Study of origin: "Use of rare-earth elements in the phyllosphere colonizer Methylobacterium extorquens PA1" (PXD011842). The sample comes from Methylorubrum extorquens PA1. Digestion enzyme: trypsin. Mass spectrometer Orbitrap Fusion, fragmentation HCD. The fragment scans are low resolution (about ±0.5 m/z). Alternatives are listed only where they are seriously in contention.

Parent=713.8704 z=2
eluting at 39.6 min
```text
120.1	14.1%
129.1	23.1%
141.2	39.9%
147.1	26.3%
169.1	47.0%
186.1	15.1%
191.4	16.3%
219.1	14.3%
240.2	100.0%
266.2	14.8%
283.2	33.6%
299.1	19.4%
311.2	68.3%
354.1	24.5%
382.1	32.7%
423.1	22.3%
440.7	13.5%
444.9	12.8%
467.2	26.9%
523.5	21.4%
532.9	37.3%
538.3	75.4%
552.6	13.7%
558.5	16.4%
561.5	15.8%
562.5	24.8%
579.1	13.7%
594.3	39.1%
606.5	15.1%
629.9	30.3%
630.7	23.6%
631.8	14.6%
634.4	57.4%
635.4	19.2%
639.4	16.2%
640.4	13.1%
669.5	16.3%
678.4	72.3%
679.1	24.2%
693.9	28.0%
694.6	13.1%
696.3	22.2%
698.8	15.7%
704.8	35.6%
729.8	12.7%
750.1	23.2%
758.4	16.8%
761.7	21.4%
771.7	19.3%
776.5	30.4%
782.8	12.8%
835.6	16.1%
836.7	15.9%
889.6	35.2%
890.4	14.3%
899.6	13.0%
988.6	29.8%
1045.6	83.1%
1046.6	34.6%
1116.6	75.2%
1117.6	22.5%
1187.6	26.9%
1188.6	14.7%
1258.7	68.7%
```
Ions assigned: 240.2 (b(3)), 1045.6 (y(9)), 538.3 (y(4) or b(7)), 1116.6 (y(10)), 678.4 (y(13)++), 1258.7 (y(12)), 311.2 (b(4)), 169.1 (b(2)), 141.2 (a(2)), 594.3 (y(11)++), 704.8 (prec-H2O++), 889.6 (y(7) or b(10)), 1046.6 (y(9) 13C), 283.2 (a(4)), 382.1 (b(5)), 776.5 (y(6)), 629.9 (y(12)++), 988.6 (y(8)), 1187.6 (y(11)), 147.1 (y(1)), 129.1 (y(1)-H2O), 1117.6 (y(10) 13C), 523.5 (y(9)++), 758.4 (y(6)-H2O), 639.4 (y(5)), 1188.6 (y(11) 13C), 120.1 (F immonium)
Candidates, best first:
1) APAAAGVIHTDFEK | 99%
Modified residues: none; Cleavages seen: 9 of 13